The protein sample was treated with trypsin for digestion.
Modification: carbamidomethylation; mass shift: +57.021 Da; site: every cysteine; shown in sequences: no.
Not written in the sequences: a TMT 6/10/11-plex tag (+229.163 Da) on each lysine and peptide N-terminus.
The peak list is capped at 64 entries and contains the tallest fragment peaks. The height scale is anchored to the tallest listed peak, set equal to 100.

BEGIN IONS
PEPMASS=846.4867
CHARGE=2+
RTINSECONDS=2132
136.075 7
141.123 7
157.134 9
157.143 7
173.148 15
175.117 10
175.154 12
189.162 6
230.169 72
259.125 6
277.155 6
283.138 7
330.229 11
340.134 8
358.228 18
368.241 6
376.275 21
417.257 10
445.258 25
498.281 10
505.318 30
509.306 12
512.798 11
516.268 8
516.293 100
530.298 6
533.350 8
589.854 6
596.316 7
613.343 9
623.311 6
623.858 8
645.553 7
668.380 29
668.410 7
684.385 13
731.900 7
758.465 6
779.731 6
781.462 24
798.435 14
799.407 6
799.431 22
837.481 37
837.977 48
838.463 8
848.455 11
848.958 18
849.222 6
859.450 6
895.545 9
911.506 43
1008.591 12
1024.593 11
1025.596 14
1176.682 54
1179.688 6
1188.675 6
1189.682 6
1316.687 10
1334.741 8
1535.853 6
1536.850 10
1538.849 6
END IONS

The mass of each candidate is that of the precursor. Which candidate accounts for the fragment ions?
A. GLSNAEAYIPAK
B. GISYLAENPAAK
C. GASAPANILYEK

C, sequence GASAPANILYEK.

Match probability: 0.99
Peaks accounted for:
136.075,immonium Y
230.169,cleaved tag
277.155,LY internal
283.138,PAN internal
330.229,a2
358.228,b2
376.275,y1
445.258,b3
498.281,b4-H2O
505.318,y2
509.306,PANIL internal
516.293,b4
613.343,b5
668.380,y3
684.385,b6
781.462,y4
798.435,b7
837.481,parent-H2O++
837.977,parent-NH3++
911.506,b8
1008.591,y6
1024.593,b9
1025.596,b9 M+1
1176.682,y8
1316.687,b11
1334.741,y10